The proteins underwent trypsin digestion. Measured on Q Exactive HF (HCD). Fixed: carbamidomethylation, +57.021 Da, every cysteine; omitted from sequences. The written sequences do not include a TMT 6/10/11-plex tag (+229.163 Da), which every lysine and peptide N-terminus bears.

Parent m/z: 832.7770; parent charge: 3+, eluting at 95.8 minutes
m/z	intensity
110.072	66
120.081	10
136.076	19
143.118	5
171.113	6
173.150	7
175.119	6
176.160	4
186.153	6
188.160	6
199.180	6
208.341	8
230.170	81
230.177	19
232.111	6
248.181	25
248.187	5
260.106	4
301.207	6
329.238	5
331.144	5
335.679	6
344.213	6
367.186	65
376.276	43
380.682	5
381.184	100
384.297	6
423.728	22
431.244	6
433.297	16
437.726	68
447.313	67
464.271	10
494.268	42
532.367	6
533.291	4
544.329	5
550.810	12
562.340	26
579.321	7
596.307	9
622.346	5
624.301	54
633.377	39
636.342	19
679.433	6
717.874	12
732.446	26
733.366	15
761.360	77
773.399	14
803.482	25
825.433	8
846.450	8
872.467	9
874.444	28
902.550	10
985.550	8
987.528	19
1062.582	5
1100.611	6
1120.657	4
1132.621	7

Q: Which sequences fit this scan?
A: AYCHILLGNYCVAVADAK (confident, 99%)

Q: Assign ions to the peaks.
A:
  376.276 y1 +K
  447.313 y2 +A
  562.340 y3 +D
  633.377 y4 +A
  732.446 y5 +V
  803.482 y6 +A
  902.550 y7 +V
  1062.582 y8 +C
  301.207 b1 +A
  464.271 b2 +Y
  624.301 b3 +C
  761.360 b4 +H
  381.184 b4++
  874.444 b5 +I
  437.726 b5++
  987.528 b6 +L
  494.268 b6++
  1100.611 b7 +L
  550.810 b7++
  579.321 b8++ +G
  636.342 b9++ +N
  717.874 b10++ +Y
  544.329 y3-H2O
  596.307 a3
  733.366 a4
  846.450 a5
  143.118 internal LG-CO
  171.113 internal LG
  232.111 internal CV-CO
  260.106 internal CV
  331.144 internal CVA
  110.072 immonium H
  136.076 immonium Y
  230.170 cleaved tag
Further peaks fit a co-eluting peptide: NSLGGDVLFVGK (2+, m/z 832.49): b2 431.244, y2 433.297, y3 532.367, y4 679.433, b6 773.399, b7 872.467, b8 985.550, y9 1120.657, b9 1132.621